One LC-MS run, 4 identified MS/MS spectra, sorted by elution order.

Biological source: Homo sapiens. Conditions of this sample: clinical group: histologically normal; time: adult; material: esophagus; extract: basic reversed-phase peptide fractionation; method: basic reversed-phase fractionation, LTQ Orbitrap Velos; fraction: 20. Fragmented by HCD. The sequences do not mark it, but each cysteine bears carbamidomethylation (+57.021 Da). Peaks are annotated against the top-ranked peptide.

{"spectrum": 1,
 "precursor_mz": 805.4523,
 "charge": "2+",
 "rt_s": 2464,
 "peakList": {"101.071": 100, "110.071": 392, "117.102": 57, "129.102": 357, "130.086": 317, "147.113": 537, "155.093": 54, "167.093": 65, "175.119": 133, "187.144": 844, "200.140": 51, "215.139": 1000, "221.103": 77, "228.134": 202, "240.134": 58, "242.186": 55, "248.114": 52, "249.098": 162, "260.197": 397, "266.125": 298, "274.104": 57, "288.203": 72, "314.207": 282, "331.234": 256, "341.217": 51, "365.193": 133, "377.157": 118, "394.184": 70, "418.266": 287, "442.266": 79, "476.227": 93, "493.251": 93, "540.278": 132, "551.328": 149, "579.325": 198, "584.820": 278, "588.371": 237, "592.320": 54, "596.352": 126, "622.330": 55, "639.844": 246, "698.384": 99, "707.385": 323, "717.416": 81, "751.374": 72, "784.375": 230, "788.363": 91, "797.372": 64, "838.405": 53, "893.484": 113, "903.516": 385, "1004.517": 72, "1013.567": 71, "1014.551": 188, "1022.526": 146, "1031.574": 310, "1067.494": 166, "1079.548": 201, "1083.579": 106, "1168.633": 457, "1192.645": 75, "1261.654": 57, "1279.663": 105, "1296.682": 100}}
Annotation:
m/z 101.07: imm. Q
m/z 110.07: imm. H
m/z 129.10: y1-H2O
m/z 130.09: y1-NH3
m/z 147.11: y1
m/z 187.14: a2
m/z 200.14: internal-VQ-CO
m/z 215.14: b2
m/z 228.13: internal-VQ
m/z 242.19: y2-H2O
m/z 260.20: y2
m/z 266.13: internal-QH
m/z 274.10: internal-SEG
m/z 314.21: b3
m/z 331.23: y3
m/z 341.22: internal-LVQ
m/z 365.19: internal-VQH
m/z 394.18: internal-QHQ
m/z 418.27: y4
m/z 442.27: b4
m/z 493.25: internal-VQHQ
m/z 540.28: b10²⁺
m/z 551.33: a5
m/z 579.33: b5
m/z 584.82: y11²⁺
m/z 588.37: y6
m/z 639.84: y12-H2O²⁺
m/z 698.38: y13²⁺
m/z 707.39: b6
m/z 717.42: y7
m/z 893.48: b8
m/z 903.52: y9
m/z 1004.52: b9-H2O
m/z 1013.57: y10-H2O
m/z 1014.55: y10-NH3
m/z 1022.53: b9
m/z 1031.57: y10
m/z 1079.55: b10
m/z 1168.63: y11
m/z 1261.65: b12-H2O
m/z 1279.66: b12
m/z 1296.68: y12
Sequence: TLVQHQVSEGLSALK (confidence 99%)

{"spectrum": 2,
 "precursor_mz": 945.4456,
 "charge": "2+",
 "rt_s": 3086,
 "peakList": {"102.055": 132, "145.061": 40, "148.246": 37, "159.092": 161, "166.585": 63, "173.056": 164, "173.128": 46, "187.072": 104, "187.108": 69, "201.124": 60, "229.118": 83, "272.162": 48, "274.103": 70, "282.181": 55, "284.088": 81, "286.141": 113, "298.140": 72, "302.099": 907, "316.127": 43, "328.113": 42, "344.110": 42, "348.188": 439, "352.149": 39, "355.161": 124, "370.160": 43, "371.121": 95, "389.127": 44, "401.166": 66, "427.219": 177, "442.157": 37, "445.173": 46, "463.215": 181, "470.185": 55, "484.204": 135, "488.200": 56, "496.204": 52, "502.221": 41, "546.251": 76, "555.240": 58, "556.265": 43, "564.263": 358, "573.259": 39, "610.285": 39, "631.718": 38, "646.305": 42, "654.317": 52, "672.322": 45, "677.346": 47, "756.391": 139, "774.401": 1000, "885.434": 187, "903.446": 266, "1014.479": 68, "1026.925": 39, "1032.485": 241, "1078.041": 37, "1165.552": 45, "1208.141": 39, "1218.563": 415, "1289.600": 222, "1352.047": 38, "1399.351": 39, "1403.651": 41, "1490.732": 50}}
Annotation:
m/z 102.06: imm. E
m/z 145.06: a2
m/z 159.09: imm. W
m/z 173.06: b2
m/z 173.13: internal-SL-CO
m/z 187.07: internal-GE
m/z 187.11: internal-VS
m/z 201.12: internal-SL
m/z 229.12: internal-EV
m/z 272.16: internal-SLA
m/z 274.10: a3
m/z 284.09: b3-H2O
m/z 286.14: internal-GEV
m/z 302.10: b3
m/z 316.13: internal-WE
m/z 348.19: y4
m/z 401.17: b4
m/z 427.22: internal-PLTD
m/z 445.17: internal-WEE
m/z 463.22: y5
m/z 470.19: b5-H2O
m/z 488.20: b5
m/z 546.25: y6-H2O
m/z 564.26: y6
m/z 672.32: b7
m/z 677.35: y7
m/z 756.39: y8-H2O
m/z 774.40: y8
m/z 885.43: y9-H2O
m/z 903.45: y9
m/z 1014.48: y10-H2O
m/z 1032.49: y10
m/z 1218.56: y11
m/z 1289.60: y12
Sequence: DGEVSLAWEEPLTDGGSK (confidence 99%)

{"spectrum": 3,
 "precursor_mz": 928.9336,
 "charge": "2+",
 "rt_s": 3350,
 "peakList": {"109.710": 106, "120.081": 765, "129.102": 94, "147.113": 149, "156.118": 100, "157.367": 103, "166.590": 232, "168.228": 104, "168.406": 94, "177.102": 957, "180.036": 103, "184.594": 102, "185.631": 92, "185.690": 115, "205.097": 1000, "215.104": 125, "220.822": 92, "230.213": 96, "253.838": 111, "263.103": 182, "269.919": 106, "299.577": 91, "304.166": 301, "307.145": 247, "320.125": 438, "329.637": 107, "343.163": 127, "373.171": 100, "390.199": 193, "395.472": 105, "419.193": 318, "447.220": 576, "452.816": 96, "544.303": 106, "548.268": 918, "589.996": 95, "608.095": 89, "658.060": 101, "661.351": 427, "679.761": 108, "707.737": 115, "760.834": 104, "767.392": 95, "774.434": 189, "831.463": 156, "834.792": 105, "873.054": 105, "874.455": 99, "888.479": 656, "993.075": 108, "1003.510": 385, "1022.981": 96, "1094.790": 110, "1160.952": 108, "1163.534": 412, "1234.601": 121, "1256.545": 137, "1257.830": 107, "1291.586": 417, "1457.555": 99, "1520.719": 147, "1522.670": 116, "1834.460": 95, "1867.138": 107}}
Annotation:
m/z 120.08: imm. F
m/z 129.10: y1-H2O
m/z 147.11: y1
m/z 177.10: a2
m/z 205.10: b2
m/z 215.10: internal-VD
m/z 263.10: internal-DF
m/z 304.17: b3
m/z 320.13: internal-DFG
m/z 343.16: internal-DGGL
m/z 373.17: y3-NH3
m/z 390.20: y3
m/z 419.19: b4
m/z 447.22: y4
m/z 548.27: y5
m/z 661.35: y6
m/z 774.43: y7
m/z 831.46: y8
m/z 888.48: y9
m/z 1003.51: y10
m/z 1163.53: y11
m/z 1291.59: y13
Sequence: GFVDFGACDGGLLTGNEK (confidence 99%)

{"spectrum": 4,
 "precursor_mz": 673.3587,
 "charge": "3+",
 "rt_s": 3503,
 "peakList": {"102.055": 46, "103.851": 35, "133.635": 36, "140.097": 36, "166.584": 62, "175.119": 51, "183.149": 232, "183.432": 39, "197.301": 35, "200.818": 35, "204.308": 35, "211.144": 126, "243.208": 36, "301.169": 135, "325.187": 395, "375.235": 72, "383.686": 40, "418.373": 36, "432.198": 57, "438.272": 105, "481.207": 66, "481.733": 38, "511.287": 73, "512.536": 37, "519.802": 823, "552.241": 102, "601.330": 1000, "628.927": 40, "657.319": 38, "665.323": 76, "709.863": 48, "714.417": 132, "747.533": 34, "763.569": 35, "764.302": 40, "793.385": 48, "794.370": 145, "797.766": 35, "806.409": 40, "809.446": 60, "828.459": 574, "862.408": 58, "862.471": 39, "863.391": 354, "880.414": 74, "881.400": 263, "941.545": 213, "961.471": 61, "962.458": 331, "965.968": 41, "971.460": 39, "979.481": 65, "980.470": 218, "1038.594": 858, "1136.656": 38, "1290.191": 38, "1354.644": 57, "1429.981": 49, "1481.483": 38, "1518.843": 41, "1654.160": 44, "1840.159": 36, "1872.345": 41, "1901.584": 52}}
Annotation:
m/z 102.06: imm. E
m/z 175.12: y1
m/z 183.15: internal-PL-CO
m/z 211.14: internal-PL
m/z 301.17: y5²⁺
m/z 325.19: internal-PLN
m/z 375.24: y3
m/z 432.20: b8-H2O²⁺
m/z 438.27: internal-PLNL
m/z 481.21: b4
m/z 481.73: b9-H2O²⁺
m/z 511.29: y9-NH3²⁺
m/z 519.80: y9²⁺
m/z 552.24: b5
m/z 601.33: y5
m/z 665.32: b6
m/z 714.42: y6
m/z 794.37: b7
m/z 828.46: y7
m/z 863.39: b8-H2O
m/z 881.40: b8
m/z 941.55: y8
m/z 962.46: b9-H2O
m/z 980.47: b9
m/z 1038.59: y9
Sequence: LDHN[Deamidated]ALESVPLNLPESLR (confidence 99%)